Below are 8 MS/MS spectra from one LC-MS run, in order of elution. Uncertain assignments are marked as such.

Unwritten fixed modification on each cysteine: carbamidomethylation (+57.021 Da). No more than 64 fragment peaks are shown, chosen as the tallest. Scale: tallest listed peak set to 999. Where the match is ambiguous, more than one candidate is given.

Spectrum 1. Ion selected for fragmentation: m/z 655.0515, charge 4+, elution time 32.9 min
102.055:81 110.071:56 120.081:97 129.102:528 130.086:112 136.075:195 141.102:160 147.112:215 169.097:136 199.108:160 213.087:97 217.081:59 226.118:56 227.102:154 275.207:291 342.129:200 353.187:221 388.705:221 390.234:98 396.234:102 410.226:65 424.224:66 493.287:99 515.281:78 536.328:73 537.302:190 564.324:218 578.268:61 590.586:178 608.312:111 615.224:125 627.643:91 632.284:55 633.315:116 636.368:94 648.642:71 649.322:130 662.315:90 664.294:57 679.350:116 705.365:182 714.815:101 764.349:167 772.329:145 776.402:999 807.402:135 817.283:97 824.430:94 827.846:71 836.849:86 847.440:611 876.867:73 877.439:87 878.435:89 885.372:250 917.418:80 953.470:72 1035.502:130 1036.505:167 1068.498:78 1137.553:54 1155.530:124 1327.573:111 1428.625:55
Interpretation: unassigned
Neutral mass: 2616.177 Da

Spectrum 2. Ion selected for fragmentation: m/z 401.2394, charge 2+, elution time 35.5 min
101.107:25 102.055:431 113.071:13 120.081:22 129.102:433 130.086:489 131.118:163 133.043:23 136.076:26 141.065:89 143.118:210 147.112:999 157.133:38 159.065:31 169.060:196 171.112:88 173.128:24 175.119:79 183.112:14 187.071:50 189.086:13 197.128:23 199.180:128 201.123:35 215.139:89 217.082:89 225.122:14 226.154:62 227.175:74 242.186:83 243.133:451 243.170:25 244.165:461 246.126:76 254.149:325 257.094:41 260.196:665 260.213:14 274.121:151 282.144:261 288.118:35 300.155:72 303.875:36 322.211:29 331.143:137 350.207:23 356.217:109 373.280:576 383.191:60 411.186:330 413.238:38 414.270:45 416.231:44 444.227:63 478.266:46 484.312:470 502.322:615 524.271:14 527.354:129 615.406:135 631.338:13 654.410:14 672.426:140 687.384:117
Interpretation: EGLELLK
How sure: probable
Chemical formula: C36H64N8O12
Explained intensity: 73%
Neutral mass: 800.464 Da
Peak identities:
101.107 25 K immonium
102.055 431 a1+
113.071 13 none
120.081 22 none
129.102 433 y1-H2O+
130.086 489 y1-NH3+
131.118 163 none
133.043 23 none
136.076 26 none
141.065 89 none
143.118 210 internal GL-CO
147.112 999 y1+
157.133 38 none
159.065 31 none
169.060 196 b2-H2O+
171.112 88 internal GL
173.128 24 none
175.119 79 none
183.112 14 none
187.071 50 b2+
189.086 13 none
197.128 23 none
199.180 128 internal LL-CO
201.123 35 none
215.139 89 internal LE-CO
217.082 89 none
225.122 14 internal LE-H2O
226.154 62 none
227.175 74 internal LL
242.186 83 y2-H2O+
243.133 451 internal LE
243.170 25 y2-NH3+
244.165 461 none
246.126 76 none
254.149 325 none
257.094 41 none
260.196 665 y2+
260.213 14 none
274.121 151 none
282.144 261 b3-H2O+
288.118 35 none
300.155 72 b3+
303.875 36 none
322.211 29 none
331.143 137 none
350.207 23 none
356.217 109 internal LEL
373.280 576 y3+
383.191 60 none
411.186 330 b4-H2O+
413.238 38 internal GLEL
414.270 45 none
416.231 44 none
444.227 63 none
478.266 46 none
484.312 470 y4-H2O+
502.322 615 y4+
524.271 14 b5-H2O+
527.354 129 none
615.406 135 y5+
631.338 13 none
654.410 14 none
672.426 140 y6+
687.384 117 none

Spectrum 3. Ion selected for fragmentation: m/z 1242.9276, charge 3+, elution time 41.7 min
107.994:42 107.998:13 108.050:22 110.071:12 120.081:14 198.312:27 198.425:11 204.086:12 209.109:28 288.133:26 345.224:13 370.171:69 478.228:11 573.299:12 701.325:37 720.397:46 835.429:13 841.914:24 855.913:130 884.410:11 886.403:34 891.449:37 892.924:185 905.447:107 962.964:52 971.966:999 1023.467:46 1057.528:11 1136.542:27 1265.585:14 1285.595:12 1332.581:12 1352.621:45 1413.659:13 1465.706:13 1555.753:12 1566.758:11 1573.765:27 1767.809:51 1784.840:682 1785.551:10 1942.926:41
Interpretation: no peptide assigned
Neutral mass: 3725.761 Da

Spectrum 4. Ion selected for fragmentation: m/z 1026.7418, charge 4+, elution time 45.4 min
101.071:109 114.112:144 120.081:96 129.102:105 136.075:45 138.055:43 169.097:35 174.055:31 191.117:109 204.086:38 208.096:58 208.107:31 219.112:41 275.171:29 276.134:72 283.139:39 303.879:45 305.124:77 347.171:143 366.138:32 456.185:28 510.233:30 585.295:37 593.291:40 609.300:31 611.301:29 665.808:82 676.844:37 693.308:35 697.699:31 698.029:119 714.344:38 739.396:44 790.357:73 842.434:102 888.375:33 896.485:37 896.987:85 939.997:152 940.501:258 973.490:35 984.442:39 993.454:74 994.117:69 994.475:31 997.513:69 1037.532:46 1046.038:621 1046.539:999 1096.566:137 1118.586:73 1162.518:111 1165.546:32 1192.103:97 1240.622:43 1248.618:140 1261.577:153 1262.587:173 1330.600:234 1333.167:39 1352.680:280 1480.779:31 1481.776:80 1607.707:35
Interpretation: unknown
Neutral mass: 4102.938 Da

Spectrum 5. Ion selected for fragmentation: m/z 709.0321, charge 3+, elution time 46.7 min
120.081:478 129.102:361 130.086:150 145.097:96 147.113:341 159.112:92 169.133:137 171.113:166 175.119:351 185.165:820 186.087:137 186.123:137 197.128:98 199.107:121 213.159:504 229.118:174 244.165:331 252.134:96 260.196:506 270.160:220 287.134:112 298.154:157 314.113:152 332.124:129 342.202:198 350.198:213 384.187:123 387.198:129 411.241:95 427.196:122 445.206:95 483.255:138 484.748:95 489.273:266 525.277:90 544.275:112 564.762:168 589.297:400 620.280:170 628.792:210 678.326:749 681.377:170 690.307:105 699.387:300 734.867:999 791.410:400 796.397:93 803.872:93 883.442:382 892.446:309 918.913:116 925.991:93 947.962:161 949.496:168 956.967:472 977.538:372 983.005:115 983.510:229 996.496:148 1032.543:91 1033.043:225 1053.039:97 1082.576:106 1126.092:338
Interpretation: unidentified
Neutral mass: 2124.074 Da

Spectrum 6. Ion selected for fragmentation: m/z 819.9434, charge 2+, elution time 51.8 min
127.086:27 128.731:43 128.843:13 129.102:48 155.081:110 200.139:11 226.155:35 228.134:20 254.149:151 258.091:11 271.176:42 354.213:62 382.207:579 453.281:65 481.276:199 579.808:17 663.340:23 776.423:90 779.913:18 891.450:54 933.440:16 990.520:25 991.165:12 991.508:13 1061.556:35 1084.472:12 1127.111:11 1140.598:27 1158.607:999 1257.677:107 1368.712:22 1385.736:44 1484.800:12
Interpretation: no peptide assigned
Neutral mass: 1637.872 Da

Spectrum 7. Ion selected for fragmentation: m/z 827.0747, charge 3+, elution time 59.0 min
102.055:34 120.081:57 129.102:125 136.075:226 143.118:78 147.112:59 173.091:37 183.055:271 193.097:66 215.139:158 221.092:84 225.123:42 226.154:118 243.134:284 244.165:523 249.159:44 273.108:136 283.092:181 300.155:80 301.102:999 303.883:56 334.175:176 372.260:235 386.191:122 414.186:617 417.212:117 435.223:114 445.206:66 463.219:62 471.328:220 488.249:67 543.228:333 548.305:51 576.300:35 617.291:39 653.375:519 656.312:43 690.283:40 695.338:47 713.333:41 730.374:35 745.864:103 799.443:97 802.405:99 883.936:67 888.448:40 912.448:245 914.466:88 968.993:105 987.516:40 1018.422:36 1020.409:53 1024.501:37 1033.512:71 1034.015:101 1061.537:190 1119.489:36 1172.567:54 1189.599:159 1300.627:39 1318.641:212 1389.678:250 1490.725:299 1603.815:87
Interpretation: not identified
Neutral mass: 2478.202 Da

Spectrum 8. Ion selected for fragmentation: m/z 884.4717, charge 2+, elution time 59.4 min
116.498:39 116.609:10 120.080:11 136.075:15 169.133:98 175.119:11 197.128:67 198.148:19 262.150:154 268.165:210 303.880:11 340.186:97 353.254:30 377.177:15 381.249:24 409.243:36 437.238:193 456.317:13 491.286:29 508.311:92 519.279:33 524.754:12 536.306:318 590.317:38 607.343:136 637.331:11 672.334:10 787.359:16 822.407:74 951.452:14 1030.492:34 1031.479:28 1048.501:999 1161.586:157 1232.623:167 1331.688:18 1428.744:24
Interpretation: none found
Neutral mass: 1766.929 Da

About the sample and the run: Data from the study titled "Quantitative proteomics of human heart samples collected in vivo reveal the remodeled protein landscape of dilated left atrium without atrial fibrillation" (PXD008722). The biological material was derived from Homo sapiens. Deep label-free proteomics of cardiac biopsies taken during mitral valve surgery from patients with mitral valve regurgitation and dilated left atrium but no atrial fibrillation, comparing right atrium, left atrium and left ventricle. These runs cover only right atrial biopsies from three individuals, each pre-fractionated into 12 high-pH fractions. Sample details: material: right atrium biopsy; clinical group: mitral valve regurgitation; fraction: 2. The sample was digested using trypsin. Run on Q Exactive, fragmented with HCD.